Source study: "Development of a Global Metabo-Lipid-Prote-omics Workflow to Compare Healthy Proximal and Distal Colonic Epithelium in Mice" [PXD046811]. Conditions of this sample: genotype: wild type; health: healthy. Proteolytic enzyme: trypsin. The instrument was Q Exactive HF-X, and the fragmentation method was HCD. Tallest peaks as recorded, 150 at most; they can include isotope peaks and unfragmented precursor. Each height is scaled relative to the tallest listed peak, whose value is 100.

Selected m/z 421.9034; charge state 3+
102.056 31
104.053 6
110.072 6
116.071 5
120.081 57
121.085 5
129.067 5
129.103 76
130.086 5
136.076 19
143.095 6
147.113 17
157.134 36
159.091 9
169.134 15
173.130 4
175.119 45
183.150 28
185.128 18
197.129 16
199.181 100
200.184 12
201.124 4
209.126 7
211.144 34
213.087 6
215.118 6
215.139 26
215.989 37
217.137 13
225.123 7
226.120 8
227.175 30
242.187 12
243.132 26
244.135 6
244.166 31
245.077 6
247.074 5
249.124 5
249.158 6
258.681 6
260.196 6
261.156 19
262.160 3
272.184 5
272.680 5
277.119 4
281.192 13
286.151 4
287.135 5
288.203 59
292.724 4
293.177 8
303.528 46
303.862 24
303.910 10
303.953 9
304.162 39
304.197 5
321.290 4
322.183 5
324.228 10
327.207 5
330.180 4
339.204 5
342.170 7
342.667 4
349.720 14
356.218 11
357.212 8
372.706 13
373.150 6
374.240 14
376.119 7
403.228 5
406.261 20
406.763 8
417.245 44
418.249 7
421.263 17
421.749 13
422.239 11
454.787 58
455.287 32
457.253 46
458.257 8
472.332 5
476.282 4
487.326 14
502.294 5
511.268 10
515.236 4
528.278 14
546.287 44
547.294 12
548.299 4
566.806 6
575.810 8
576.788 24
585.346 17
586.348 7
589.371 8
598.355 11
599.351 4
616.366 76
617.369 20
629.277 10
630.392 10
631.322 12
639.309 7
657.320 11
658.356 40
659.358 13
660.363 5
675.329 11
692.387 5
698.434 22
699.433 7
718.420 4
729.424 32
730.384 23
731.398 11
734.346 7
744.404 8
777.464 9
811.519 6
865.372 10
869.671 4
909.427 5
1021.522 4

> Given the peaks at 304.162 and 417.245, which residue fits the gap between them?
Measured gap 113.083 versus residue mass 113.084: a match to leucine or isoleucine (L/I).

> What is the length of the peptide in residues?
10 residues.

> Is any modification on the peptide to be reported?
None to report.

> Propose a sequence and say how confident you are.
#1 LKLSFEEIER (0.99)

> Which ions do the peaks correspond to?
120.081,F immonium
175.119,y1
546.287,y4
417.245,y3
304.162,y2
102.056,E immonium
169.134,b3-H2O(2+)
528.278,y4-H2O
242.187,b2
547.294,y4 isotope
675.329,y5
657.320,y5-H2O
575.810,y9(2+)
589.371,b5
418.249,y3 isotope
209.126,y3(2+)
566.806,y9-H2O(2+)
909.427,y7
287.135,y2-NH3
121.085,F immonium isotope
286.151,y2-H2O
718.420,b6
548.299,y4 2nd isotope
Probably co-isolated: ELLPLIKPQGR, 3+, precursor 421.93. Ions: b2 243.132, b3 356.218, y4 457.253, y5 585.346, y6 698.434, y7 811.519